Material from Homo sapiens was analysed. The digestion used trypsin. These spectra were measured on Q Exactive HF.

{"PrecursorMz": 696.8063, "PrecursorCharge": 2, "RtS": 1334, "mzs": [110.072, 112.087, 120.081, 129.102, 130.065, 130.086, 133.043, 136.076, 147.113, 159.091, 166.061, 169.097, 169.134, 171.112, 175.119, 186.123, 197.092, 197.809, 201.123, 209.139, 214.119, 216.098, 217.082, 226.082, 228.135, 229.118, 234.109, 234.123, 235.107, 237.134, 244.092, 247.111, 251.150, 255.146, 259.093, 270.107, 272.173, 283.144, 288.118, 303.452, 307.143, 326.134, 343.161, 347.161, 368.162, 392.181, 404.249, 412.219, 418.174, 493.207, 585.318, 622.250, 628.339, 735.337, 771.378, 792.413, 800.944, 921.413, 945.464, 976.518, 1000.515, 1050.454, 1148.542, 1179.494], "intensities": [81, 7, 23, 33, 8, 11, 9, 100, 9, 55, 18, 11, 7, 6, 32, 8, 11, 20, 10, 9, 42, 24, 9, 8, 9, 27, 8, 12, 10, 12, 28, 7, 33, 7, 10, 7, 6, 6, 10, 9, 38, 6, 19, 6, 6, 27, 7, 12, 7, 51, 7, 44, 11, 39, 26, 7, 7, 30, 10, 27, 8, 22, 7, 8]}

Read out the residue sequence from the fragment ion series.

Neutral mass 1391.598 Da (precursor m/z 696.8063, 2+).

y series (read from the C-terminus; start 19.018, water plus a proton):
y1 147.113: +128.095 = K
y2 307.143: +160.030 = C(+57.02)
y? 493.207: +186.064 = a gap that may be W, or A + D, or E + G (this step gives no order)
y? 622.250: +129.043 = E
y? 735.337: +113.087 = L/I
y? 921.413: +186.076 = W
y? 1050.454: +129.041 = E
y? 1179.494: +129.040 = E
Taking the last y ion from MH+ leaves 213.11 = a gap that may be G + R, or N + V (this step gives no order)

The b ladder begins at 1.007 (a proton) and is read from the N-terminus:
b2 214.119: +213.112 = a gap that may be G + R, or N + V (this step gives no order)
b3 343.161: +129.042 = E

Putting the steps together: [213.112]EEWLE[186.064]C[Carbamidomethyl]K. This is not a full sequence. L = Leu or Ile.

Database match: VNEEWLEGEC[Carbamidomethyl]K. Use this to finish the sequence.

VN accounts for the 213.112 gap (calc. 213.111).
GE accounts for the 186.064 gap (calc. 186.064).
Whole peptide: calculated 1391.603 Da, measured 1391.598.

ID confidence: 0.99
Labelled peaks: 147.113: y1 +K; 307.143: y2 +C[Carbamidomethyl]; 493.207: y4 +GE; 622.250: y5 +E; 735.337: y6 +L; 921.413: y7 +W; 1050.454: y8 +E; 1179.494: y9 +E; 214.119: b2 +VN; 343.161: b3 +E; 129.102: y1-H2O; 130.086: y1-NH3; 418.174: y3-H2O; 197.092: b2-NH3; 326.134: b3-NH3; 186.123: a2; 133.043: Imm-C(cam); 159.091: Imm-W